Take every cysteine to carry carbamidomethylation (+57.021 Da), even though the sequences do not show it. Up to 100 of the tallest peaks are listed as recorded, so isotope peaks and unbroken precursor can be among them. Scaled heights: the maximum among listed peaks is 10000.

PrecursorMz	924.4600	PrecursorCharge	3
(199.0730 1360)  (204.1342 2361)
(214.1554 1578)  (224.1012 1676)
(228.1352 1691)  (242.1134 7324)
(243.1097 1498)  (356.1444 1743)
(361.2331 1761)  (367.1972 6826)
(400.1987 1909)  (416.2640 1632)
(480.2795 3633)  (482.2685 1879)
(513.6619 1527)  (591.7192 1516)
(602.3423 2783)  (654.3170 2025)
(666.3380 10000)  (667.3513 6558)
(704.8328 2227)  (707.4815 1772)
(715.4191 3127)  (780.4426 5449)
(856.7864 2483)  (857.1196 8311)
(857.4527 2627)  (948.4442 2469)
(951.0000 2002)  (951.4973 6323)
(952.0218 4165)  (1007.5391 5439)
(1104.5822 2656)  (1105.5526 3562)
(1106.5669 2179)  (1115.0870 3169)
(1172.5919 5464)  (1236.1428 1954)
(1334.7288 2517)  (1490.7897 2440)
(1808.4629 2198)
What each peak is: [(242.11, "b3"), (367.20, "y3"), (1172.59, "y22++"), (1007.54, "y9"), (480.28, "y4"), (1115.09, "y21++"), (204.13, "y2"), (951.00, "y18++"), (224.10, "b3-H2O")]
Candidate: GPSWDTNLSGQHGVTVQN[+0.9840]LLGELYGK, 0.45 / GPSWDTNLSGQ[+0.9840]HGVTVQNLLGELYGK, 0.40
Same sequence; the site is what is uncertain.

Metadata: Sample source (organism): Homo sapiens. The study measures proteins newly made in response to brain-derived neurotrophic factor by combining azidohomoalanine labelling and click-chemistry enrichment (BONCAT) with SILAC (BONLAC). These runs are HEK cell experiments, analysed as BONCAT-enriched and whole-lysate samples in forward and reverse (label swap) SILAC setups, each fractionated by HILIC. Recorded for this sample: material: cultured cells; fraction: HILIC fraction 14. The proteins were cleaved with trypsin. Fragmented by HCD.